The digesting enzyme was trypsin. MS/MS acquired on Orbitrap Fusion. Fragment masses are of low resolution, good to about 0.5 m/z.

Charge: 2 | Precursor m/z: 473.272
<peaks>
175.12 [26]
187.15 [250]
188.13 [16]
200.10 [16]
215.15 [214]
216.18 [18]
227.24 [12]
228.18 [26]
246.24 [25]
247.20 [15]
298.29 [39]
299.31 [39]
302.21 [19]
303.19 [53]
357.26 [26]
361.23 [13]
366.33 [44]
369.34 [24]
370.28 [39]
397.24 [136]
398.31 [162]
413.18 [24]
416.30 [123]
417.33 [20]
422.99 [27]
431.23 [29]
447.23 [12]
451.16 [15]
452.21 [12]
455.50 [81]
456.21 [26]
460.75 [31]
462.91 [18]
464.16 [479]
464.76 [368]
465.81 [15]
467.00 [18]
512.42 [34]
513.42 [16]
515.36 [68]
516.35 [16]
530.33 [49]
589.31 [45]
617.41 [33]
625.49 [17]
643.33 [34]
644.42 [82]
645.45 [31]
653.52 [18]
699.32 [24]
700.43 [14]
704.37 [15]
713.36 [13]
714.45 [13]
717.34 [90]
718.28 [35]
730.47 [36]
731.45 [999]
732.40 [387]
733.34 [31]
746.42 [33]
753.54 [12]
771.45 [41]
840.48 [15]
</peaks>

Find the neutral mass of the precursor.
944.529 Da; that is (m/z − 1.00728) times 2.

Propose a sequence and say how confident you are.
TLSEVIQR - 0.99

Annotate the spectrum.
731.45,y6
464.16,parent-18^2
732.40,y6+i
187.15,a2
215.15,b2
398.31,y3-18
416.30,y3
644.42,y5
515.36,y4
303.19,y2
530.33,b5
366.33,y6^2
771.45,b7
643.33,b6
512.42,b5-18
645.45,y5+i
431.23,b4
175.12,y1
413.18,b4-18
417.33,y3+i
516.35,y4+i

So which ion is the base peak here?
That peak, m/z 731.45, is y6: the last 6 residues (SEVIQR), charge 1+.

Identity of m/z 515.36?
The identity of the m/z 515.36 peak is y4: the last 4 residues (VIQR), charge 1+.